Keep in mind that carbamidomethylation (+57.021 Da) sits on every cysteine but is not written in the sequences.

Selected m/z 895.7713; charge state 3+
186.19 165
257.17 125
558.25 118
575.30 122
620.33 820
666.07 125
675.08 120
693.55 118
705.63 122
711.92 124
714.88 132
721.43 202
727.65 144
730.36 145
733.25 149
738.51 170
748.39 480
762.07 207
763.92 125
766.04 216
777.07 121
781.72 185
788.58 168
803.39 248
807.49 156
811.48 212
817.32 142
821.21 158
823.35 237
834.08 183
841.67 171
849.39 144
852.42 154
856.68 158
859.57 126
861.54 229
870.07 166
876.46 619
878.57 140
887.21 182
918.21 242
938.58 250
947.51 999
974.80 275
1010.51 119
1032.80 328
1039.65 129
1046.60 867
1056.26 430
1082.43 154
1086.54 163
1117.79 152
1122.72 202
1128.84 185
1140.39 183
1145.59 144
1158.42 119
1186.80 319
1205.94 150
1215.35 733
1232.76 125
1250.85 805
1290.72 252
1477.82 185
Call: NAAGNFYINDKSTGSVVAQQPFGGSR
Posterior probability: 99%
Competing matches: -
Formula: C116H177N35O39 | Theoretical neutral mass: 2684.2943 Da | Error: -0.8 ppm | Matched intensity: 57% | Bond coverage: 15 of 25 | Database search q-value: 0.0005 | From protein: Multifunctional fusion protein (ALDH4A1, A0A6J0SVU2) | Measured neutral mass: 2684.292 Da
Peak annotations:
| m/z | ion |
|---|---|
| 947.51 | y9 |
| 1046.60 | y10 |
| 620.33 | y6 |
| 1250.85 | y24^2 |
| 1215.35 | y23^2 |
| 876.46 | y8 |
| 748.39 | y7 |
| 1056.26 | y20^2 |
| 1186.80 | y22^2 |
| 974.80 | y19^2 |
| 803.39 | y16^2 |
| 918.21 | y18^2 |
| 811.48 | b16-H2O^2 |
| 762.07 | b15-H2O^2 |
| 1477.82 | y15 |
| 870.07 | b17^2 |
| 186.19 | b2 |
| 730.36 | y7-H2O or y15-H2O^2 |
| 1145.59 | y11 |
| 727.65 | b14^2 |
| 1232.76 | y12 |
| 257.17 | b3 |
| 575.30 | b6 |
| 558.25 | b6-NH3 |

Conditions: The sample originates from Pogona vitticeps. Proteolysis: trypsin. Which instrument? Orbitrap Fusion Lumos. Expect fragment mass errors of up to 0.5 m/z.